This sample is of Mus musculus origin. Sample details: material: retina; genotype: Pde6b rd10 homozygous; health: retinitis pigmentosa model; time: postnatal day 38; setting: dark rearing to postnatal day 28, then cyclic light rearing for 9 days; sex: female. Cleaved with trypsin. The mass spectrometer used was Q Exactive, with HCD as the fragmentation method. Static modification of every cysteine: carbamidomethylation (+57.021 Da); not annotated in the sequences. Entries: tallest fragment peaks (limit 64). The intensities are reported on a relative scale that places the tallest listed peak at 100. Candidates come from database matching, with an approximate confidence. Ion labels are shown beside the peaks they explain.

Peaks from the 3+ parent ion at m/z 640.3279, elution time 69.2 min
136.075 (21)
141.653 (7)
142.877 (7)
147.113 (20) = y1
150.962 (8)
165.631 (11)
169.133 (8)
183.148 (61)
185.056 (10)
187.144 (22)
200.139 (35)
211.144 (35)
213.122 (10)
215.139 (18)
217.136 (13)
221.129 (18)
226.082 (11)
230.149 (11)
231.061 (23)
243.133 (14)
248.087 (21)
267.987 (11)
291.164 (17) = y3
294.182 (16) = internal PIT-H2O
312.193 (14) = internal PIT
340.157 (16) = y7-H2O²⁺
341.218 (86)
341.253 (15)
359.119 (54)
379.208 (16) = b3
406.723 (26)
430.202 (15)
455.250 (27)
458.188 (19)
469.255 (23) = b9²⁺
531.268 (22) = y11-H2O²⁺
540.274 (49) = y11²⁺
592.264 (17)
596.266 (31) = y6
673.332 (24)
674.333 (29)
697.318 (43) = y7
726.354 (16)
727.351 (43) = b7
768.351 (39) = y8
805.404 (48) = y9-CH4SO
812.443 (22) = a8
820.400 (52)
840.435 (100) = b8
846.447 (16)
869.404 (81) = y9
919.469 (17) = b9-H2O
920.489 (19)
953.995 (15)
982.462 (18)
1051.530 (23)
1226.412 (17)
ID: IQHGFSGIPITATGTM[+15.9949]GSK
Estimated probability: 99%
Could also be: none in contention
Modified residues: oxidation on M16
Calculated mass: 1917.9618 Da
Mass error: +0.0 ppm
Share of listed intensity explained: 42%
Cleavages seen: 10 of 18
Protein match: Inosine-5'-monophosphate dehydrogenase 1 (Impdh1, P50096)
Protein positions: 135-153
Organism: Mus musculus
Observed mass: 1917.962 Da
Residues the ladder does not order: I1-H3, G4-G7, G14-M16, G17-S18
Another precursor seems to contribute: DDQVFSMNPPK, 2+, precursor 639.30. Ions: 231.061 = b2 | 341.218 = y3 | 359.119 = b3 | 458.188 = b4 | 673.332 = y6 | 820.400 = y7